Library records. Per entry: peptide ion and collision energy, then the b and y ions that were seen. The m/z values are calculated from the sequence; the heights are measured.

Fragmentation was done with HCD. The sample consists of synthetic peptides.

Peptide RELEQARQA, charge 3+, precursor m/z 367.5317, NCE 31
286.151 999 b2
287.159 88 y5++
374.215 265 y3
399.235 663 b3
445.252 658 y4
528.278 319 b4
573.310 338 y5

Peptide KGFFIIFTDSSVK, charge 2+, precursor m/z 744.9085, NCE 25
147.113 437 y1
186.124 137 b2
246.181 168 y2
333.192 277 b3
333.213 95 y3
420.245 884 y4
427.252 14 b7++
477.776 18 b8++
480.261 366 b4
535.272 96 y5
578.805 20 b10++
593.345 718 b5
636.320 297 y6
652.350 17 y11++
706.429 606 b6
783.388 925 y7
853.497 207 b7
896.472 999 y8
954.545 72 b8
1009.556 562 y9
1069.572 506 b9
1156.604 380 b10
1156.625 380 y10
1243.636 175 b11
1303.693 189 y11
1342.704 220 b12
1360.715 572 y12

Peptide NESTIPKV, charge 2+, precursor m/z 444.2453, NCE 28
118.086 30 y1
244.093 279 b2
246.181 87 y2
331.125 32 b3
343.234 999 y3
385.706 4 b7++
432.173 11 b4
456.318 92 y4
545.257 9 b5
557.366 98 y5
644.398 431 y6
773.440 50 y7

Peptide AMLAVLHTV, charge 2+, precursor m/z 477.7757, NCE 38
110.071 999 H immonium
118.086 61 y1
203.085 714 b2
219.134 86 y2
316.169 176 b3
356.193 648 y3
387.206 22 b4
469.277 133 y4
568.345 117 y5
639.382 214 y6
752.466 89 y7

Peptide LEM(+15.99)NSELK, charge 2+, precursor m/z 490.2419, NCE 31
147.113 370 y1
243.134 437 b2
260.197 176 y2
369.179 73 y6++
389.239 31 y3
390.169 77 b3
433.700 165 y7++
476.271 75 y4
504.212 43 b4
590.314 195 y5
737.350 999 y6
866.392 657 y7

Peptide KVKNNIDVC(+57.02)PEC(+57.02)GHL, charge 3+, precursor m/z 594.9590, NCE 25
132.102 11 y1
228.171 32 b2
269.161 21 y2
292.679 8 b5++
326.182 21 y3
349.221 67 b6++
356.266 11 b3
356.658 336 y6++
406.735 271 b7++
436.673 265 y7++
456.269 196 b8++
486.207 115 y8++
486.213 115 y4
536.284 350 b9++
543.721 7 y9++
584.352 29 b5
584.811 7 b10++
600.263 6 y10++
615.255 44 y5
649.332 19 b11++
697.436 41 b6
712.308 999 y6
714.306 45 y12++
778.353 32 y13++
812.462 102 b7
826.388 17 b14++
827.887 49 y14++
872.339 220 y7
911.531 110 b8
971.407 69 y8
1071.562 64 b9
1086.434 81 y9

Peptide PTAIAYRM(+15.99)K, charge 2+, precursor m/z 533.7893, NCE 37
147.113 85 y1
199.108 657 b2
270.145 859 b3
342.679 118 y5++
383.229 137 b4
399.221 113 y6++
434.739 84 y7++
450.249 42 y3
454.266 32 b5
485.263 134 y8++
613.313 298 y4
684.350 999 y5
797.434 430 y6
868.471 730 y7
969.519 593 y8

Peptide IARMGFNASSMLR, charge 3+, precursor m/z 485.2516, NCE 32
175.119 451 y1
185.128 113 b2
288.203 186 y2
341.230 61 b3
395.705 107 b7++
419.243 254 y3
431.224 39 b8++
472.270 15 b4
506.276 845 y4
529.292 141 b5
593.308 999 y5
635.313 74 y11++
664.345 350 y6
670.832 402 y12++
676.360 365 b6
778.388 81 y7
790.403 402 b7
861.440 86 b8

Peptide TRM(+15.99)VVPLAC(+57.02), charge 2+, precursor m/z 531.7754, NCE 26
179.048 999 y1
250.086 731 y2
350.694 143 b6++
407.236 55 b7++
442.755 96 b8++
460.222 604 y4
603.328 726 b5
813.465 525 b7
884.502 911 b8

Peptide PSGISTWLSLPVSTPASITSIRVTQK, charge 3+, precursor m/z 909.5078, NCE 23
355.198 365 b4
442.230 121 b5
543.277 124 b6
650.883 190 y12++
729.357 270 b7
744.923 138 y14++
842.441 378 b8
842.983 999 y16++
899.525 449 y17++
929.473 122 b9
943.041 741 y18++
999.583 509 y19++
1042.557 346 b10
1092.623 233 y20++
1143.147 135 y21++
1186.663 427 y22++

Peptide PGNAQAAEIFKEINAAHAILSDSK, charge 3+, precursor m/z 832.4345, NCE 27
147.113 134 y1
155.081 164 b2
234.145 999 y2
269.124 427 b3
340.162 547 b4
436.204 267 y4
468.220 282 b5
471.256 123 y9++
539.257 296 b6
549.288 225 y5
563.796 101 y11++
610.294 189 b7
620.338 136 y12++
628.817 257 b12++
662.372 137 y6
684.859 135 y13++
733.409 368 y7
739.337 224 b8
813.418 195 b16++
822.441 599 y15++
852.421 203 b9
870.468 455 y8
878.983 209 y16++
881.947 191 b17++
917.466 164 b18++
941.505 330 y9
943.505 163 y17++
974.008 329 b19++
979.023 422 y18++
1012.542 170 y10
1014.542 728 y19++
1078.571 514 y20++
1114.089 239 y21++
1126.585 303 y11
1127.584 249 b11
1131.579 724 b22++
1368.712 146 y13

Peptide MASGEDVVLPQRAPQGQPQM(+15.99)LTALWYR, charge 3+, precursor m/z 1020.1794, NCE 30
175.119 109 y1
203.085 132 b2
290.117 96 b3
338.182 62 y2
476.181 97 b5
524.262 93 y3
591.208 173 b6
637.346 40 y4
647.834 283 y10++
690.276 239 b7
708.383 71 y5
789.345 171 b8
809.430 81 y6
852.930 37 y14++
902.429 108 b9
922.515 53 y7
966.499 36 y16++
1069.550 76 y8
1079.055 999 y18++
1135.597 340 y19++
1185.131 305 y20++
1234.665 63 y21++
1283.641 46 b12
1292.179 62 y22++
1294.661 194 y10
1764.870 61 b17